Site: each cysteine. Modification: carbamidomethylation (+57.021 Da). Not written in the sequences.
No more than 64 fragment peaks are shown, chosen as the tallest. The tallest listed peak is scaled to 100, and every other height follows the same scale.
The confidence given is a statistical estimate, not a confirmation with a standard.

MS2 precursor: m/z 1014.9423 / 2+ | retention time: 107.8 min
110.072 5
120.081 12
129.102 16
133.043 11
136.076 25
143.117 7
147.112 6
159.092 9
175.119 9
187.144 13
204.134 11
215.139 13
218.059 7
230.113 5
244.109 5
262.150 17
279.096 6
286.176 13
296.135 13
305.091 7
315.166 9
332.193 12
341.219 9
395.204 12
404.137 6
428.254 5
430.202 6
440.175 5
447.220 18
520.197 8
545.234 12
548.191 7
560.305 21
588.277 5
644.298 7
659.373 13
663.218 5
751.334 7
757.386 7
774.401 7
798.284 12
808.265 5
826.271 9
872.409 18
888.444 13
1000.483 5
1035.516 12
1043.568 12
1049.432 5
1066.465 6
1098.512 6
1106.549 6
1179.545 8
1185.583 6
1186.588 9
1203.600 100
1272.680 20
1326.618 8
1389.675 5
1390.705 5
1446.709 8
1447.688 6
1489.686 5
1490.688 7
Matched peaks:
120.08  imm. F
129.10  y1-H2O
133.04  imm. C(cam)
136.08  imm. Y
147.11  y1
159.09  imm. W
204.13  y2
218.06  internal GC
244.11  internal GW
279.10  b2
305.09  internal SGC
315.17  y3-NH3
332.19  y3
404.14  internal CGW
447.22  y4
545.23  internal PAFND
560.31  y5
659.37  y6
774.40  y7
808.27  b7-H2O
888.44  y8
1035.52  y9
1106.55  y10
1185.58  y11-H2O
1186.59  y11-H2O isotope
1203.60  y11
1389.68  y12
1446.71  y13
Call: YDSGCGWPAFNDVLDQGK (0.99)
Modified residues: only the fixed ones | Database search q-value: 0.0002 | Neutral mass: 2027.870 Da | Stretches of unproven order: Y1-D2, S3-C5

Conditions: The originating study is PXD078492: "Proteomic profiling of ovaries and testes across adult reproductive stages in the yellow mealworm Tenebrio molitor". The sample material stems from Tenebrio molitor. Conditions of this sample: material: ovary; time: 1 days post-eclosion. The proteins underwent trypsin digestion. Fragment spectra were generated by HCD and measured on Q Exactive HF.